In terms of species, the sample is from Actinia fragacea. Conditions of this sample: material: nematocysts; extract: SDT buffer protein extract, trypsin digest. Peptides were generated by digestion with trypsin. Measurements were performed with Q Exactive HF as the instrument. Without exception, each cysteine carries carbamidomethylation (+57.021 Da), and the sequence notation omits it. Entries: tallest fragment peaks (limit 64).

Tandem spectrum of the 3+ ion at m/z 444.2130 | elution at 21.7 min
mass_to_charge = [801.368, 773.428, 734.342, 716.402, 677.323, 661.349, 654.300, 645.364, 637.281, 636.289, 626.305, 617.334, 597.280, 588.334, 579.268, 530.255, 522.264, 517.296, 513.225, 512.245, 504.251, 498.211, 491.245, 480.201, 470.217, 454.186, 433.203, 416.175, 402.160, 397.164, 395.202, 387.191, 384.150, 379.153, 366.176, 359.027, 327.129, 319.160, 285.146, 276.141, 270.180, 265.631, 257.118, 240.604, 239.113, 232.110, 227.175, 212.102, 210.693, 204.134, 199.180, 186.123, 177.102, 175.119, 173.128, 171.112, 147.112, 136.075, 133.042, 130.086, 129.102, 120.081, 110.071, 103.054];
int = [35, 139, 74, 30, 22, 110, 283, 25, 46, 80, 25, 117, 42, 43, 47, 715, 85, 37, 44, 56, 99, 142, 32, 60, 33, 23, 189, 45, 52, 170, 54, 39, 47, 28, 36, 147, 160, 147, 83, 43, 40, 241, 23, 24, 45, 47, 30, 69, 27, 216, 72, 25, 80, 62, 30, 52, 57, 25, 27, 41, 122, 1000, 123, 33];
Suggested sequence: CVHTVGFPNDGK
Match probability: 0.99
Modified residues: only the fixed ones
Mass error: +2.7 ppm
Explained intensity: 74%
Backbone bonds with an ion: 9 of 11
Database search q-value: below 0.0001
Protein match: phosphoenolpyruvate carboxykinase (GTP) (LOC116303070, A0A6P8IMW7)
Peaks accounted for: imm. H 110.071, imm. F 120.081, y1-H2O 129.102, y1-NH3 130.086, a1 133.042, y1 147.112, y2-H2O 186.123, y2 204.134, internal PN 212.102, a2 232.110, internal HT 239.113, b4-H2O++ 240.604, y5-NH3++ 257.118, y5++ 265.631, y3 319.160, internal PND 327.129, b3-H2O 379.153, internal PNDG 384.150, internal HTVG 395.202, b3 397.164, y4-NH3 416.175, y4 433.203, a4 470.217, b4-H2O 480.201, b4 498.211, y5-H2O 512.245, y5-NH3 513.225, y5 530.255, b5-H2O 579.268, b5 597.280, a6 626.305, b6-H2O 636.289, b6 654.300, y6 677.323, y7 734.342, b7 801.368